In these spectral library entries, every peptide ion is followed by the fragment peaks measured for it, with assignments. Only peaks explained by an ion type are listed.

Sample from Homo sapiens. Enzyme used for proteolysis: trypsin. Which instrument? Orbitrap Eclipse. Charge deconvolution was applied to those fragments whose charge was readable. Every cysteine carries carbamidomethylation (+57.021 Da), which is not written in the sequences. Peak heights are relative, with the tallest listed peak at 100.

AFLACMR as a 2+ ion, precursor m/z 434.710
112.09 4 imm R-NH3
120.08 52 imm F
157.11 6 y1-H2O+
158.09 7 y1-NH3+
175.12 35 y1+
191.12 70 a2+
219.11 28 b2+
306.16 20 y2+
449.17 9 y3-NH3+
466.19 22 y3+
537.22 69 y4+
650.31 100 y5+
Probability: 99%

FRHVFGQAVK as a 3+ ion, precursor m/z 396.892
120.08 100 imm F
129.10 68 y1-H2O+
130.09 52 y1-NH3+
147.11 48 y1+
186.09 14 internal GQ
205.10 8 internal FG
221.12 18 b3++
257.12 21 internal GQA
287.15 12 b2-NH3+
304.18 35 b2+
317.22 9 y3+
333.16 10 internal FGQ
344.19 9 b5++
372.70 9 b6++
413.24 9 a3+
423.23 13 b3-H2O+
441.24 94 b3+
502.30 39 y5+
512.31 15 a4+
540.31 37 b4+
649.37 36 y6+
687.37 10 b5+
744.39 12 b6+
872.46 54 b7+
Probability: 99%

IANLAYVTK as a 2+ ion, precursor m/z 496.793
129.10 11 y1-H2O+
130.09 3 y1-NH3+
136.08 8 imm Y
147.11 11 y1+
157.13 51 a2+
185.13 42 b2+
186.09 4 internal AN
200.14 11 internal NL-CO
228.13 7 internal NL
248.16 16 y2+
299.17 41 b3+
334.17 5 internal AYV
347.23 15 y3+
348.19 5 internal LAY
462.24 11 internal NLAY
510.29 22 y4+
581.33 41 y5+
694.41 18 y6+
808.45 100 y7+
862.47 12 y8-NH3+
879.49 83 y8+
Probability: 99%

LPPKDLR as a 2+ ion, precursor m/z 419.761
175.12 10 y1+
183.15 19 a2+
211.14 9 b2+
288.20 37 y2+
438.23 10 internal PPKD
628.38 100 y5+
725.43 73 y6+
Probability: 95%